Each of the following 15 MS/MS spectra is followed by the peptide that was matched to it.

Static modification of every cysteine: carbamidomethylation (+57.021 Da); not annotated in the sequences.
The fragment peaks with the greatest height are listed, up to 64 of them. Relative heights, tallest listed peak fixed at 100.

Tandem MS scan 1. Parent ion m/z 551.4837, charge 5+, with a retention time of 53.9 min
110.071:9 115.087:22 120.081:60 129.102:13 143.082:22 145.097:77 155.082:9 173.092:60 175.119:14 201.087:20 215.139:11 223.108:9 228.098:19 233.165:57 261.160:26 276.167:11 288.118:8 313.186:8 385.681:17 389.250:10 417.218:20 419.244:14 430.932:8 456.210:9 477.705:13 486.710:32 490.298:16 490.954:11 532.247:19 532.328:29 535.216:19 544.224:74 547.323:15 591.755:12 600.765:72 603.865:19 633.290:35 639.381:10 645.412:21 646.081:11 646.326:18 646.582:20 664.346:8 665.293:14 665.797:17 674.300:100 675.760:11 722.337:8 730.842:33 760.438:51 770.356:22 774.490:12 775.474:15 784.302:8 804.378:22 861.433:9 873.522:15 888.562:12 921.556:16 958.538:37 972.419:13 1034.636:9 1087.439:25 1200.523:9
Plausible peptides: {"TAAESFKGKILFIFIDSDHTDNQR": "confident, 99%"}
PTMs: none
Chemical formula: C123H189N33O39
Observed mass: 2752.382 Da
Annotation: H immonium = 110.071 | int. AA-CO = 115.087 | F immonium = 120.081 | int. AA = 143.082 | a_2 = 145.097 | b_2-H2O = 155.082 | b_2 = 173.092 | y_1 = 175.119 | int. AE = 201.087 | int. LF-CO = 233.165 | int. LF = 261.160 | int. AES = 288.118 | y_6^2+ = 385.681 | y_3 = 417.218 | y_8-H2O^2+ = 477.705 | y_8^2+ = 486.710 | y_4 = 532.247 | y_9-H2O^2+ = 535.216 | y_9^2+ = 544.224 | y_10-H2O^2+ = 591.755 | y_10^2+ = 600.765 | y_5 = 633.290 | y_11-H2O^2+ = 665.293 | y_11-H2O^2+ M+1 = 665.797 | y_11^2+ = 674.300 | y_12^2+ = 730.842 | y_6 = 770.356 | y_13^2+ = 804.378 | y_8 = 972.419 | y_9 = 1087.439 | y_10 = 1200.523

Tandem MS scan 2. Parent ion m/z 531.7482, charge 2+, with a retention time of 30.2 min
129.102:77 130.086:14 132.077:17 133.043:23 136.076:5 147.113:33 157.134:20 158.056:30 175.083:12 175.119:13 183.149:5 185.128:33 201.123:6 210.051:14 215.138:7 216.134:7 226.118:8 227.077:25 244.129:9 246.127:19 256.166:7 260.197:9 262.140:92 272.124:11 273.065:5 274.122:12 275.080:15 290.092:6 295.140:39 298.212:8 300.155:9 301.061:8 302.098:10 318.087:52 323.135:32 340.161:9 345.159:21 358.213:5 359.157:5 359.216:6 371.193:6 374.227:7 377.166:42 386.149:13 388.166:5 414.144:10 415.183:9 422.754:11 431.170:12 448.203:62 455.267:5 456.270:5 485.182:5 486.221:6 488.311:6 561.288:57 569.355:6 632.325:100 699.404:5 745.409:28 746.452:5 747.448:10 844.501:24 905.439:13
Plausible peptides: {"(carb)-NCLALADDK": "confident, 99%"}
PTMs: carbamylation on the N-terminus
Chemical formula: C42H71N13O17S
Observed mass: 1061.482 Da
Annotation: y_1-H2O = 129.102 | y_1-NH3 = 130.086 | C(cam) immonium = 133.043 | y_1 = 147.113 | int. LA-CO = 157.134 | b_1 = 158.056 | int. LA = 185.128 | y_2-H2O = 244.129 | int. CL-CO = 246.127 | int. ALA = 256.166 | y_2 = 262.140 | int. CL = 274.122 | a_2 = 290.092 | int. LAL = 298.212 | int. LAD = 300.155 | b_2-NH3 = 301.061 | int. ADD = 302.098 | b_2 = 318.087 | int. CLA = 345.159 | y_3-H2O = 359.157 | int. ALAD = 371.193 | y_3 = 377.166 | b_3-NH3 = 414.144 | int. LADD = 415.183 | b_3 = 431.170 | y_4 = 448.203 | b_4-NH3 = 485.182 | y_5 = 561.288 | y_6 = 632.325 | y_7 = 745.409 | y_8 = 905.439

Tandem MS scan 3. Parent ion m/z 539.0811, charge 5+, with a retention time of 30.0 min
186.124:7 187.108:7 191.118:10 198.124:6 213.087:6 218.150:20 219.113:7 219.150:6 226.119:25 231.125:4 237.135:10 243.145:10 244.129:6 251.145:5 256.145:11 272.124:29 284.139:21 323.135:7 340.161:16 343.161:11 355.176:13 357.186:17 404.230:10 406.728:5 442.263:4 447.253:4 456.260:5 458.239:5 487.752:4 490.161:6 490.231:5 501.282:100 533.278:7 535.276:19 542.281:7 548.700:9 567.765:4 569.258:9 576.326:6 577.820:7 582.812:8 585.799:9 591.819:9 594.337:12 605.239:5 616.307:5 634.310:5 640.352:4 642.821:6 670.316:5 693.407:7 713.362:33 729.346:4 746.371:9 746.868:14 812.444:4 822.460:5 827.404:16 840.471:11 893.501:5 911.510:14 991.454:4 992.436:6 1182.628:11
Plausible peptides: {"GDVAFVKHQTVPQNTGGKNPDPWAK": "confident, 99%"}
PTMs: none
Chemical formula: C120H183N35O36
Observed mass: 2690.369 Da
Annotation: int. GK = 186.124 | int. AF-CO = 191.118 | int. PQ-CO = 198.124 | int. PD = 213.087 | y_2 = 218.150 | int. AF = 219.113 | int. PQ = 226.119 | int. KN = 243.145 | a_3 = 244.129 | y_4^2+ = 251.145 | int. PW-CO = 256.145 | b_3 = 272.124 | int. PW = 284.139 | int. PQN = 340.161 | b_4 = 343.161 | int. PWA = 355.176 | y_6^2+ = 357.186 | y_3 = 404.230 | b_5 = 490.231 | y_4 = 501.282 | b_10-H2O^2+ = 533.278 | y_10^2+ = 535.276 | b_10^2+ = 542.281 | b_11-H2O^2+ = 582.812 | y_11^2+ = 585.799 | b_11^2+ = 591.819 | y_5 = 616.307 | y_12-NH3^2+ = 634.310 | y_12^2+ = 642.821 | y_6 = 713.362 | y_14-H2O^2+ = 746.371 | y_14-NH3^2+ = 746.868 | y_7 = 827.404 | b_11 = 1182.628

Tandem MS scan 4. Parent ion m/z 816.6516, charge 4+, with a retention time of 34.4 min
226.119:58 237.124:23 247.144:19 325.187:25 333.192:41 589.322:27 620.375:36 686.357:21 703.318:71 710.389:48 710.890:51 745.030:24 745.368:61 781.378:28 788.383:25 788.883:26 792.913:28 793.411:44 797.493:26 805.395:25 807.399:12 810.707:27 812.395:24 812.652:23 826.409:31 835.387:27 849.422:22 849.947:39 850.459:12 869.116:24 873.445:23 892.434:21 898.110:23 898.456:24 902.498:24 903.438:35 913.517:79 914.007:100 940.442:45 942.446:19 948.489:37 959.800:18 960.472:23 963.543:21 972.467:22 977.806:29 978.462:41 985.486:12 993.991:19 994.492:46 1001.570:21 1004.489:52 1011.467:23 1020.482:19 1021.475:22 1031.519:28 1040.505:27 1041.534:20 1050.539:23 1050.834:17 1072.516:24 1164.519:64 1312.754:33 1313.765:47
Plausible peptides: {"IGDTWSKKDNRGNLLQCICTGNGRGEWK": "fairly confident, 90%"}
PTMs: only the fixed ones
Chemical formula: C137H219N45O44S2
Observed mass: 3262.577 Da
Annotation: y_2 = 333.192 | y_19^3+ = 745.030 | y_25^4+ = 745.368 | b_7 = 788.383 | b_14^2+ = 793.411 | precursor-NH3^4+ = 812.395 | precursor-NH3^4+ M+1 = 812.652 | b_15^2+ = 849.947 | y_8 = 903.438 | y_24^3+ = 959.800 | b_26^3+ = 977.806 | b_17-NH3^2+ = 985.486 | b_17^2+ = 993.991 | y_9 = 1004.489 | b_9 = 1031.519 | b_18-H2O^2+ = 1041.534 | b_18^2+ = 1050.539 | y_27^3+ = 1050.834 | y_10 = 1164.519

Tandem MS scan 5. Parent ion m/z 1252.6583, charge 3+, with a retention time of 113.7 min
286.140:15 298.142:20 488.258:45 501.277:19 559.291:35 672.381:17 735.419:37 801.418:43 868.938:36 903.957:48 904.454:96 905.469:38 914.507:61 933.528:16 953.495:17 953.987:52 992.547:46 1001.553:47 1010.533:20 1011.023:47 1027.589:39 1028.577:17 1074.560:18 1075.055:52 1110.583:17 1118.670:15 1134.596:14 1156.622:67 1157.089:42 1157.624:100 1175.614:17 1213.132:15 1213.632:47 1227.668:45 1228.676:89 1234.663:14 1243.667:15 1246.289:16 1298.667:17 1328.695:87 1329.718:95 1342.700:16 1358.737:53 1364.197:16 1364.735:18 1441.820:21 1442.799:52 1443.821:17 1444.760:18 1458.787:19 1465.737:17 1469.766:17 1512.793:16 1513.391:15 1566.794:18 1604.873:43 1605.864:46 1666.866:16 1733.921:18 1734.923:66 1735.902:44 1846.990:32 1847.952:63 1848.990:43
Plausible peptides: {"(ac)-GHPKYRIGVGAPVYMAAVLEYLTAEILELAGNAAR": "fairly confident, 85%", "GHPK(ac)YRIGVGAPVYMAAVLEYLTAEILELAGNAAR": "doubtful, 5%"}
Too few site-determining ions to place the modification firmly.
PTMs: acetylation on the N-terminus
Chemical formula: C171H271N45O48S
Observed mass: 3754.953 Da
Annotation for the first candidate: y_5 = 488.258 | y_6 = 559.291 | y_7 = 672.381 | y_8 = 801.418 | y_9 = 914.507 | y_10 = 1027.589 | y_11 = 1156.622 | y_12 = 1227.668 | y_13 = 1328.695 | y_14 = 1441.820 | b_27-NH3^2+ = 1469.766 | y_15 = 1604.873 | y_15 M+1 = 1605.864 | y_16 = 1733.921 | y_17 = 1846.990

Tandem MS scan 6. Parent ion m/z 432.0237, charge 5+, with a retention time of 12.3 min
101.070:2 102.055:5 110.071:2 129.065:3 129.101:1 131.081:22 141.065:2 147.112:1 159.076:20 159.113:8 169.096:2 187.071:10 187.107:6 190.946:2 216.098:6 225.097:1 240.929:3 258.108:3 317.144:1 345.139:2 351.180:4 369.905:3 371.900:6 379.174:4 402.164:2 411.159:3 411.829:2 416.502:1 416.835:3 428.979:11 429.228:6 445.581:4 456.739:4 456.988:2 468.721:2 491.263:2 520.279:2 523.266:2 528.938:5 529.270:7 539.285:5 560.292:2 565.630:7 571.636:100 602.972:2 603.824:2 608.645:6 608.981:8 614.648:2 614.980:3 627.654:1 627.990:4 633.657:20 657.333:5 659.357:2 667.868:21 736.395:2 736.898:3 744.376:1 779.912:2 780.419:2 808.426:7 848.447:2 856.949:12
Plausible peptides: {"VSAGEPGSHPSPAPRRSPAGNK": "fairly confident, 90%"}
PTMs: none
Chemical formula: C90H146N32O30
Observed mass: 2155.082 Da
Annotation: int. AG-CO = 101.070 | E immonium = 102.055 | H immonium = 110.071 | int. AG = 129.065 | y_1-H2O = 129.101 | y_2^2+ = 131.081 | int. SA-H2O = 141.065 | y_1 = 147.112 | int. SA = 159.076 | a_2 = 159.113 | b_2-H2O = 169.096 | int. GE = 187.071 | b_2 = 187.107 | int. SAG = 216.098 | int. SH = 225.097 | int. AGE = 258.108 | int. SAGE = 345.139 | int. PGSH = 379.174 | y_13^3+ = 445.581 | y_14^3+ = 491.263 | y_15^3+ = 520.279 | y_16^3+ = 539.285 | y_17^3+ = 571.636 | y_18^3+ = 614.648 | y_18^3+ M+1 = 614.980 | y_19^3+ = 633.657 | y_20^3+ = 657.333 | y_13-NH3^2+ = 659.357 | y_13^2+ = 667.868 | y_14^2+ = 736.395 | y_14^2+ M+1 = 736.898 | y_15^2+ = 779.912 | y_15^2+ M+1 = 780.419 | y_16^2+ = 808.426 | y_17^2+ = 856.949

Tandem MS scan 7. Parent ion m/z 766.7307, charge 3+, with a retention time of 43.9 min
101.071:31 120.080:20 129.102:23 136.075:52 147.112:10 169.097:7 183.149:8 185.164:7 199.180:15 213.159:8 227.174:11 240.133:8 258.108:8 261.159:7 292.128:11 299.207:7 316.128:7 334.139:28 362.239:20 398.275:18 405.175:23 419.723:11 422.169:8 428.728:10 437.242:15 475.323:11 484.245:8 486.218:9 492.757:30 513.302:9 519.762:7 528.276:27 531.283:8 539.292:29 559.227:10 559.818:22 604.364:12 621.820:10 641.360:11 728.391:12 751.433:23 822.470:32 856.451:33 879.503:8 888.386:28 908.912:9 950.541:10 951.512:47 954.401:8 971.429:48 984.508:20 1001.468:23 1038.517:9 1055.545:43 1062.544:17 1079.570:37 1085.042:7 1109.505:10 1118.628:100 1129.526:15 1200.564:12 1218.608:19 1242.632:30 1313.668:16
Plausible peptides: {"KGIVDQSQQAYQEAFEISKK with an M+1 precursor": "fairly confident, 90%"}
PTMs: none
Chemical formula: C101H161N27O34
Observed mass: 2297.170 Da (M+1 peak)
Annotation: Q immonium = 101.071 | F immonium = 120.080 | y_1-H2O = 129.102 | Y immonium = 136.075 | y_1 = 147.112 | b_2-NH3 = 169.097 | int. IV-CO = 185.164 | int. IV = 213.159 | int. QE = 258.108 | int. YQ = 292.128 | b_3 = 299.207 | y_3 = 362.239 | b_4 = 398.275 | b_8-H2O^2+ = 419.723 | b_8^2+ = 428.728 | y_4 = 475.323 | b_9-NH3^2+ = 484.245 | b_9^2+ = 492.757 | b_5 = 513.302 | b_10-NH3^2+ = 519.762 | b_10^2+ = 528.276 | y_9-H2O^2+ = 531.283 | y_5 = 604.364 | y_10^2+ = 621.820 | b_6 = 641.360 | b_7 = 728.391 | y_6 = 751.433 | y_7 = 822.470 | b_8 = 856.451 | y_8 = 951.512 | b_9 = 984.508 | b_10-NH3 = 1038.517 | b_10 = 1055.545 | y_9-NH3 = 1062.544 | y_9 = 1079.570 | y_19^2+ = 1085.042 | b_11 = 1218.608 | y_10 = 1242.632 | y_11 = 1313.668

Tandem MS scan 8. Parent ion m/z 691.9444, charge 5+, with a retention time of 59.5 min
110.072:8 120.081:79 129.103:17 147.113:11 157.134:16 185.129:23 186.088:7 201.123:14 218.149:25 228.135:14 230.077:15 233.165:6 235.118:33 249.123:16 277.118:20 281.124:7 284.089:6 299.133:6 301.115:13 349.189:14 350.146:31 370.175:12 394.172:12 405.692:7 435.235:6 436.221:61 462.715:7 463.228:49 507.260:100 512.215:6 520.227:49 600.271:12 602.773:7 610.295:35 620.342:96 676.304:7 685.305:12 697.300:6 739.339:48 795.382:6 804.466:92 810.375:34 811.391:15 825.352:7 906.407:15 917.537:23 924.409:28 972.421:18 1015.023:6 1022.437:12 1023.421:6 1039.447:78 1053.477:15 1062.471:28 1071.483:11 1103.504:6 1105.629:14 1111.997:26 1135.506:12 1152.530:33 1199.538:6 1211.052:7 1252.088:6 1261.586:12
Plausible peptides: {"PHDIFEANDLFENTNHTQVQSTLLALASMAK": "confident, 99%"}
PTMs: none
Chemical formula: C151H235N41O50S
Observed mass: 3454.686 Da
Annotation: H immonium = 110.072 | F immonium = 120.081 | y_1-H2O = 129.103 | y_1 = 147.113 | int. LA-CO = 157.134 | int. LA = 185.129 | int. AN = 186.088 | y_2-NH3 = 201.123 | y_2 = 218.149 | int. QV = 228.135 | int. ND = 230.077 | b_2 = 235.118 | int. FE-CO = 249.123 | int. FE = 277.118 | int. AND = 301.115 | y_3 = 349.189 | b_3 = 350.146 | b_6^2+ = 370.175 | b_7^2+ = 405.692 | a_4 = 435.235 | y_4 = 436.221 | b_8^2+ = 462.715 | b_4 = 463.228 | y_5 = 507.260 | b_9^2+ = 520.227 | b_5 = 610.295 | y_6 = 620.342 | b_6 = 739.339 | y_8 = 804.466 | b_7 = 810.375 | b_8-H2O = 906.407 | y_9 = 917.537 | b_8 = 924.409 | b_9 = 1039.447 | b_18-H2O^2+ = 1053.477 | b_18^2+ = 1062.471 | b_19-NH3^2+ = 1103.504 | y_11 = 1105.629 | b_19^2+ = 1111.997 | b_10-NH3 = 1135.506 | b_10 = 1152.530

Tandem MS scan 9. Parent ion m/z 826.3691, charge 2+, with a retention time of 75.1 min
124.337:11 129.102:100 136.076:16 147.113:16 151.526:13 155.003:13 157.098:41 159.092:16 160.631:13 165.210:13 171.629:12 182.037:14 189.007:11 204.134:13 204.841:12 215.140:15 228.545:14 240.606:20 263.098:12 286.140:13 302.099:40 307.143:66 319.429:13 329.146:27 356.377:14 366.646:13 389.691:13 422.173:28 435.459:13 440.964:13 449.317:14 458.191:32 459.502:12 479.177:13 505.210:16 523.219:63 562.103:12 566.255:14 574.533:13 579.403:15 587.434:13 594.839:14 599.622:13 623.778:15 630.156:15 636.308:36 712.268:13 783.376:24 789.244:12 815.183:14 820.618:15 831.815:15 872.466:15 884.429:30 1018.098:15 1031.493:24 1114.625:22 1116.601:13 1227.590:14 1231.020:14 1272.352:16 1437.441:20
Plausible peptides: {"(carb)-IGDEYFTFITDCK": "confident, 99%"}
PTMs: carbamylation on the N-terminus
Chemical formula: C74H106N16O25S
Observed mass: 1650.724 Da
Annotation: a_1 = 129.102 | Y immonium = 136.076 | y_1 = 147.113 | b_1 = 157.098 | int. IT = 215.140 | int. GDE = 302.099 | y_2 = 307.143 | b_3 = 329.146 | y_3 = 422.173 | b_4 = 458.191 | y_4-H2O = 505.210 | y_4 = 523.219 | y_5 = 636.308 | y_6 = 783.376 | y_7 = 884.429 | y_8 = 1031.493

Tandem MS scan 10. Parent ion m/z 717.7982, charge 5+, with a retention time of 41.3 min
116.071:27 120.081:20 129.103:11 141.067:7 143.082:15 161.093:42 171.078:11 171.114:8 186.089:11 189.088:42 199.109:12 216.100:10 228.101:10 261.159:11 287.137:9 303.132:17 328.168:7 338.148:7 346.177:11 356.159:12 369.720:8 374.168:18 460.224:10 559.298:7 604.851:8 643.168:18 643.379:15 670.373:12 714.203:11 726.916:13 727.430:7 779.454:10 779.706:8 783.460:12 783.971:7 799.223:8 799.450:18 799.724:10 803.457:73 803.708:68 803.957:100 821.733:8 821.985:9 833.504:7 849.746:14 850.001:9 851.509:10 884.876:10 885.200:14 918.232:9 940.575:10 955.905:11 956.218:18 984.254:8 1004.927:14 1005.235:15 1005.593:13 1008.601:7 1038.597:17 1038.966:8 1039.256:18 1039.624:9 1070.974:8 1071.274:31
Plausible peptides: {"STGGAPTFNVTVTKTDKTLVLLMGKEGVHGGLINK with an M+1 precursor": "fairly confident, 85%"}
PTMs: none
Chemical formula: C158H267N43O49S
Observed mass: 3583.955 Da (M+1 peak)
Annotation: F immonium = 120.081 | y_1-H2O = 129.103 | a_2 = 161.093 | b_2-H2O = 171.078 | int. GGA = 186.089 | b_2 = 189.088 | int. TGG = 216.100 | b_3-H2O = 228.101 | y_2 = 261.159 | int. TGGA = 287.137 | b_4 = 303.132 | a_5 = 346.177 | b_5-H2O = 356.159 | y_7^2+ = 369.720 | b_5 = 374.168 | int. PTFN = 460.224 | int. PTFNV = 559.298 | y_12^2+ = 604.851 | y_13^2+ = 670.373 | precursor-NH3^5+ = 714.203 | y_14^2+ = 726.916 | y_15^2+ = 783.460 | y_27^3+ = 955.905 | y_28^3+ = 1004.927 | y_29^3+ = 1038.597

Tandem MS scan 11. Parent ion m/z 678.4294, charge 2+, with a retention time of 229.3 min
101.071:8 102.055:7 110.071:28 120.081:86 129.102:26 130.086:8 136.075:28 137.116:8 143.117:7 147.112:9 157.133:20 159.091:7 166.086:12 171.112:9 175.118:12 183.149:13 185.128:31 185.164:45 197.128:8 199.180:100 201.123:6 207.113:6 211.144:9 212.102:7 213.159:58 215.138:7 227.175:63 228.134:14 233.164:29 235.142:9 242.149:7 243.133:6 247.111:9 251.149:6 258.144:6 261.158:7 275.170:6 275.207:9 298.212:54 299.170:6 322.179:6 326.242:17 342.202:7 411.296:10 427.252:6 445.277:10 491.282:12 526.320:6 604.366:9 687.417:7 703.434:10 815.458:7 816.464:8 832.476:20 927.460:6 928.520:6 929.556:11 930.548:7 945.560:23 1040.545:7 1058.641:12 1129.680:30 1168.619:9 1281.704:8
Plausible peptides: {"LIALLEVLSQ(deam)KK": "confident, 99%"}
PTMs: deamidation on Q10
Chemical formula: C63H114N14O18
Observed mass: 1354.844 Da
Annotation: E immonium = 102.055 | y_1-H2O = 129.102 | y_1-NH3 = 130.086 | y_1 = 147.112 | a_2 = 199.180 | b_2 = 227.175 | y_2 = 275.207 | b_3 = 298.212 | int. LEV = 342.202 | b_4 = 411.296 | int. ALLE = 427.252 | y_4 = 491.282 | y_5 = 604.366 | y_6 = 703.434 | y_7 = 832.476 | y_8 = 945.560 | y_9 = 1058.641 | y_10 = 1129.680

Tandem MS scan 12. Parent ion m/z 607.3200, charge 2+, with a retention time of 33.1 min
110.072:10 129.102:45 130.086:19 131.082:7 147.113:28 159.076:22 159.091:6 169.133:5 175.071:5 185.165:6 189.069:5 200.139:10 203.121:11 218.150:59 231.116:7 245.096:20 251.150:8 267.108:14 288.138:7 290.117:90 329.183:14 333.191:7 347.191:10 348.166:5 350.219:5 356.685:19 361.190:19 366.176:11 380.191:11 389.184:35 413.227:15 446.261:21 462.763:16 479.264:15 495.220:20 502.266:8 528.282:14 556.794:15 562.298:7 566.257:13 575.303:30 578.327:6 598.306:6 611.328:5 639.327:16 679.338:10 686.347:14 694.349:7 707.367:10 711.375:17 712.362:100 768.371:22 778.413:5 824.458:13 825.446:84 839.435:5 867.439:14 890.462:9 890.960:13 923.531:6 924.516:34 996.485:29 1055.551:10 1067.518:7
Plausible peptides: {"TGMVIHQ(deam)VEAK": "fairly confident, 90%"}
PTMs: deamidation on Q7
Chemical formula: C52H88N14O17S
Observed mass: 1212.625 Da
Annotation: H immonium = 110.072 | y_1-H2O = 129.102 | y_1-NH3 = 130.086 | a_2 = 131.082 | y_1 = 147.113 | b_2 = 159.076 | int. GM = 189.069 | y_2-H2O = 200.139 | int. MV-CO = 203.121 | y_2 = 218.150 | int. MV = 231.116 | int. IH = 251.150 | int. HQ(deam) = 267.108 | int. GMV = 288.138 | b_3 = 290.117 | y_3-H2O = 329.183 | y_3 = 347.191 | int. VIH = 350.219 | y_6^2+ = 356.685 | a_4 = 361.190 | int. HQ(deam)V = 366.176 | int. IHQ(deam) = 380.191 | b_4 = 389.184 | y_7^2+ = 413.227 | y_4 = 446.261 | y_8^2+ = 462.763 | int. VIHQ(deam) = 479.264 | int. HQ(deam)VE = 495.220 | b_5 = 502.266 | y_9^2+ = 528.282 | y_10^2+ = 556.794 | y_5 = 575.303 | precursor-H2O^2+ = 598.306 | b_6 = 639.327 | y_6-H2O = 694.349 | y_6 = 712.362 | b_7 = 768.371 | y_7 = 825.446 | b_8 = 867.439 | y_8 = 924.516 | b_9 = 996.485 | y_9 = 1055.551 | b_10 = 1067.518

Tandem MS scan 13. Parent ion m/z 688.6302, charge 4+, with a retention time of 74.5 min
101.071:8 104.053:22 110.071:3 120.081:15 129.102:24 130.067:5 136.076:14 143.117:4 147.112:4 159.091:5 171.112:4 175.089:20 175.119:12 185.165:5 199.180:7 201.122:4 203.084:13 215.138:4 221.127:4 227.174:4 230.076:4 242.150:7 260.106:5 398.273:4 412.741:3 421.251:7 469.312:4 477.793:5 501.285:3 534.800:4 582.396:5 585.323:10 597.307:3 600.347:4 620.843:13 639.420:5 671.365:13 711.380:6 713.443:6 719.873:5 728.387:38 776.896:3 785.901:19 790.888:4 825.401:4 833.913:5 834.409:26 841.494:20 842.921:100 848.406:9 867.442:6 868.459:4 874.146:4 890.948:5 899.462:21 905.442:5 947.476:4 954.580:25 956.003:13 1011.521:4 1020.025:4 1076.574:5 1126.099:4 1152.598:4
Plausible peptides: {"MAGLKVLQLINDNTATALSYGVFRR": "confident, 99%"}
PTMs: none
Chemical formula: C122H203N35O35S
Observed mass: 2750.492 Da
Annotation: Q immonium = 101.071 | M immonium = 104.053 | F immonium = 120.081 | Y immonium = 136.076 | int. GL-CO = 143.117 | int. GL = 171.112 | a_2 = 175.089 | y_1 = 175.119 | int. LI-CO = 199.180 | int. LS = 201.122 | b_2 = 203.084 | int. LI = 227.174 | int. ND = 230.076 | int. LQ = 242.150 | b_3 = 260.106 | int. GLKV = 398.273 | b_8-NH3^2+ = 412.741 | b_8^2+ = 421.251 | int. KVLQ = 469.312 | b_9^2+ = 477.793 | b_5 = 501.285 | y_9^2+ = 534.800 | y_10^2+ = 585.323 | b_6 = 600.347 | y_11^2+ = 620.843 | y_12^2+ = 671.365 | b_7 = 713.443 | y_13-NH3^2+ = 719.873 | y_13^2+ = 728.387 | y_14-H2O^2+ = 776.896 | y_14^2+ = 785.901 | y_15-H2O^2+ = 833.913 | y_15-NH3^2+ = 834.409 | b_8 = 841.494 | y_15^2+ = 842.921 | y_7-NH3 = 867.442 | y_24^3+ = 874.146 | y_16-NH3^2+ = 890.948 | y_16^2+ = 899.462 | b_9 = 954.580 | y_17^2+ = 956.003 | y_18-NH3^2+ = 1011.521 | y_18^2+ = 1020.025 | y_19^2+ = 1076.574 | y_20^2+ = 1126.099

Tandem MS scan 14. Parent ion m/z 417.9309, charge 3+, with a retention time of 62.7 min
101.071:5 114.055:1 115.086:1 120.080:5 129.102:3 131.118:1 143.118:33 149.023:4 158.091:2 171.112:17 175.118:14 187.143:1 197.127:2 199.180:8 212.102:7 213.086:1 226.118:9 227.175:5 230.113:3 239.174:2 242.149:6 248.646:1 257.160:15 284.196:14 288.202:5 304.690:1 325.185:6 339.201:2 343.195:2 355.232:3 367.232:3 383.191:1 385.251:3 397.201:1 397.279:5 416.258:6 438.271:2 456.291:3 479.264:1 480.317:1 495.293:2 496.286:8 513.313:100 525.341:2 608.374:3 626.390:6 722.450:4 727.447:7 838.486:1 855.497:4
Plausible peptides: {"AVILQTLPQLR": "confident, 99%"}
PTMs: none
Chemical formula: C57H102N16O15
Observed mass: 1250.771 Da
Annotation: Q immonium = 101.071 | a_2 = 143.118 | y_1-NH3 = 158.091 | b_2 = 171.112 | y_1 = 175.118 | int. IL-CO = 199.180 | int. QT-H2O = 212.102 | int. PQ = 226.118 | int. IL = 227.175 | int. QT = 230.113 | int. LQ = 242.149 | y_4-NH3^2+ = 248.646 | y_4^2+ = 257.160 | b_3 = 284.196 | y_2 = 288.202 | int. LQT-H2O = 325.185 | int. LPQ = 339.201 | int. LQT = 343.195 | int. ILQ = 355.232 | b_4 = 397.279 | y_3 = 416.258 | y_4-NH3 = 496.286 | y_4 = 513.313 | b_5 = 525.341 | b_6-H2O = 608.374 | b_6 = 626.390 | b_7-NH3 = 722.450 | y_6 = 727.447 | y_7 = 855.497

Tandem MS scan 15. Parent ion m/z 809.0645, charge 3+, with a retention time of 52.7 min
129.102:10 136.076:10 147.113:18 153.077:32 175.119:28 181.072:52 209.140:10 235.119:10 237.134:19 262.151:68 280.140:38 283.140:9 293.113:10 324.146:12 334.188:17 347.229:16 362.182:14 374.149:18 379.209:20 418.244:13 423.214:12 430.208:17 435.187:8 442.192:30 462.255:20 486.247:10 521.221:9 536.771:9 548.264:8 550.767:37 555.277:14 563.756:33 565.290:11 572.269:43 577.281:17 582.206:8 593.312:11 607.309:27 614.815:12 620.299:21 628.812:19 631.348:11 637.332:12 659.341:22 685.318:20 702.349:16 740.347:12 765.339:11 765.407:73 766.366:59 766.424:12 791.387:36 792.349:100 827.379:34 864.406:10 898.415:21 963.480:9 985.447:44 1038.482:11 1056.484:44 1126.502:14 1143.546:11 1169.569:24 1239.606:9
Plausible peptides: {"(carb)-HVVWHPSQELLASASYDDTVK": "confident, 99%"}
PTMs: carbamylation on the N-terminus
Chemical formula: C108H161N29O35
Observed mass: 2424.172 Da
Annotation: y_1-H2O = 129.102 | Y immonium = 136.076 | y_1 = 147.113 | a_1 = 153.077 | b_1 = 181.072 | int. HP = 235.119 | b_2 = 280.140 | int. WH = 324.146 | y_3 = 347.229 | b_3 = 379.209 | int. VWH = 423.214 | int. PSQE = 442.192 | y_4 = 462.255 | int. PSQEL = 555.277 | b_9-NH3^2+ = 563.756 | b_4 = 565.290 | b_9^2+ = 572.269 | y_5 = 577.281 | b_10-NH3^2+ = 620.299 | b_10^2+ = 628.812 | b_5 = 702.349 | y_6 = 740.347 | b_14-NH3^2+ = 791.387 | y_7 = 827.379 | y_8 = 898.415 | y_9 = 985.447 | y_10-H2O = 1038.482 | y_10 = 1056.484 | b_9-NH3 = 1126.502 | y_11 = 1169.569

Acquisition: The sample was taken from Homo sapiens. The peptides come from proteins digested with trypsin. Spectra were acquired by HCD fragmentation.